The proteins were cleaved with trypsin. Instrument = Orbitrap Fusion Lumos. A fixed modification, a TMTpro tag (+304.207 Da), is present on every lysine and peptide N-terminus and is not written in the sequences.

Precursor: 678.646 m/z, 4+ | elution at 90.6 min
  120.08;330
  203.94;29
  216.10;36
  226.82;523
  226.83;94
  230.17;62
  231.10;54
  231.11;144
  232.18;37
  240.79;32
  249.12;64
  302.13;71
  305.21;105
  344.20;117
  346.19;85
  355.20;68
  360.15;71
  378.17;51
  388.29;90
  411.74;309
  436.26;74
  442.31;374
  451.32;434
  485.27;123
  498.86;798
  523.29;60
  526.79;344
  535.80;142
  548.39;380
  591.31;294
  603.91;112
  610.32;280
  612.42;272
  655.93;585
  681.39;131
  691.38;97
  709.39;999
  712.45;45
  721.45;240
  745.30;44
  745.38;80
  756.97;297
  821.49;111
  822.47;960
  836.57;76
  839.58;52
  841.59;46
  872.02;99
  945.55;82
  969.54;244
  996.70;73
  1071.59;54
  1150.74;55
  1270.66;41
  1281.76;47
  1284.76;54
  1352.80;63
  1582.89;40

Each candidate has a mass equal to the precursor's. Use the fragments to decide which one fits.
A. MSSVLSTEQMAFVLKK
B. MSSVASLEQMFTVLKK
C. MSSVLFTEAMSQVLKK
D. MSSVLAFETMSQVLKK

C, peptide MSSVLFTEAMSQVLKK.

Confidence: confident
Fragment ions: 451.32: y1; 442.31: y2++; 996.70: y3; 498.86: y3++; 548.39: y4++; 612.42: y5++; 655.93: y6++; 721.45: y7++; 756.97: y8++; 821.49: y9++; 872.02: y10++; 945.55: y11++; 436.26: b1; 523.29: b2; 610.32: b3; 709.39: b4; 822.47: b5; 969.54: b6; 1270.66: b9; 603.91: y5-NH3++; 712.45: y7-H2O++; 691.38: b4-H2O; 681.39: a4; 216.10: internal SQ; 231.10: internal TE; 231.11: internal FT-H2O; 249.12: internal FT; 302.13: internal TEA; 360.15: internal FTE-H2O; 378.17: internal FTE; 120.08: imm F; 305.21: cleaved tag